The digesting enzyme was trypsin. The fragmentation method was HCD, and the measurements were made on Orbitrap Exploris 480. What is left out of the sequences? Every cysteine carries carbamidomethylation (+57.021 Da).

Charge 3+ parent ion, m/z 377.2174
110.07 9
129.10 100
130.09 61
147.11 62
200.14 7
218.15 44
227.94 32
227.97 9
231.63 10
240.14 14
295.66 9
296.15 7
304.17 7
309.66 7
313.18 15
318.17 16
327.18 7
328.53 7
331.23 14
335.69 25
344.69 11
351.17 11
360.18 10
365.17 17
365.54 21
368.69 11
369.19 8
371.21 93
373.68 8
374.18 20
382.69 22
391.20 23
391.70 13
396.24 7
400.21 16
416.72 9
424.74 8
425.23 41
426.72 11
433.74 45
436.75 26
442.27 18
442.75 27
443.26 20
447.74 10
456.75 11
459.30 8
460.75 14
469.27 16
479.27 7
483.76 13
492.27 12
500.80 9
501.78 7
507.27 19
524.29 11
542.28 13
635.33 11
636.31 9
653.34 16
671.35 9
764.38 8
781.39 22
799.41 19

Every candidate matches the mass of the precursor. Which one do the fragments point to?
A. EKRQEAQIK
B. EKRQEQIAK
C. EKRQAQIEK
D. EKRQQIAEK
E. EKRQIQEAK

EKRQEQIAK, candidate B. In terms of matched b and y ions, the counts are 6 for A, 11 for B, 4 for C, 5 for D and 6 for E.

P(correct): 99%
Marked peaks: 147.11 y1 +K; 218.15 y2 +A; 331.23 y3 +I; 459.30 y4 +Q; 436.75 y7²⁺ +RQE; 500.80 y8²⁺ +K; 671.35 b5; 799.41 b6 +Q; 400.21 b6²⁺; 456.75 b7²⁺ +I; 492.27 b8²⁺ +A; 129.10 y1-H2O; 130.09 y1-NH3; 200.14 y2-H2O; 442.27 y4-NH3; 240.14 b2-H2O; 396.24 b3-H2O; 524.29 b4-H2O; 653.34 b5-H2O; 327.18 b5-H2O²⁺; 781.39 b6-H2O; 391.20 b6-H2O²⁺; 391.70 b6-NH3²⁺; 447.74 b7-H2O²⁺; 483.76 b8-NH3²⁺; 371.21 parent-H2O³⁺